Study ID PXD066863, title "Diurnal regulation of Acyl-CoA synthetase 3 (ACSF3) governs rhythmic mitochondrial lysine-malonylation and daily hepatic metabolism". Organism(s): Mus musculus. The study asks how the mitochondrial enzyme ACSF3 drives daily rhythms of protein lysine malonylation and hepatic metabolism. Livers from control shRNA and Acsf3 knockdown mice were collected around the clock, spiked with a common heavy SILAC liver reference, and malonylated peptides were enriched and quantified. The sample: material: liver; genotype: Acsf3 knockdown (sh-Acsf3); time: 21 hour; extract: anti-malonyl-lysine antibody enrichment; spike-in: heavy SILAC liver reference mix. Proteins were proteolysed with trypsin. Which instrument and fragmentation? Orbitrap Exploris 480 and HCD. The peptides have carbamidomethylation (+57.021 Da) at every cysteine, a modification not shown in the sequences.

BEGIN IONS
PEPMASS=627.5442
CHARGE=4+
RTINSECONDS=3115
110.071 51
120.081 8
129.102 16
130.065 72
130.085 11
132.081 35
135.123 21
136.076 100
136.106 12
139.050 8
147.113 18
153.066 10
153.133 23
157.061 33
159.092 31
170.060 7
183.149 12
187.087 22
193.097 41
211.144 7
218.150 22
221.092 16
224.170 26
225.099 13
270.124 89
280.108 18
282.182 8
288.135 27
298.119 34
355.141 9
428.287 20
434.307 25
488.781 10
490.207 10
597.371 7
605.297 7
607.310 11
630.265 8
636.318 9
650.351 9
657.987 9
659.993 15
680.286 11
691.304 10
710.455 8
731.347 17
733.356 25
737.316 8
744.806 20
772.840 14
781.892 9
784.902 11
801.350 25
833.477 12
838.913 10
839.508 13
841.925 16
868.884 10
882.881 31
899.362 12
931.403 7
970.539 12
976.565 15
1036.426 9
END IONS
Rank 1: EWGYASHNGPDHWHELYPIAK
Certainty: 99%
Modified residues: none | Chemical formula: C117H155N31O32 | Precursor mass error: +0.9 ppm | Intensity explained: 34% | Bond coverage: 10 of 20 | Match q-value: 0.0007 | From protein: Carbonic anhydrase 3 (Ca3, P16015) | Organism: Mus musculus | Observed mass: 2506.148 Da | Residues whose order the peaks leave open: E1-W2, G3-Y4, A5-S6, G9-W13, E15-Y17, P18-I19
Peak annotations: {"H immonium": 110.071, "y1-18": 129.102, "y1-17": 130.085, "Y immonium": 136.076, "y1": 147.113, "W immonium": 159.092, "y2": 218.150, "internal PIA": 282.182, "a2": 288.135, "b2-18": 298.119, "b3-18": 355.141, "y4": 428.287, "y15^3": 605.297, "y17^3": 657.987, "y19^3": 731.347, "y13^2": 781.892, "y7": 833.477, "y14^2": 838.913, "y8": 970.539}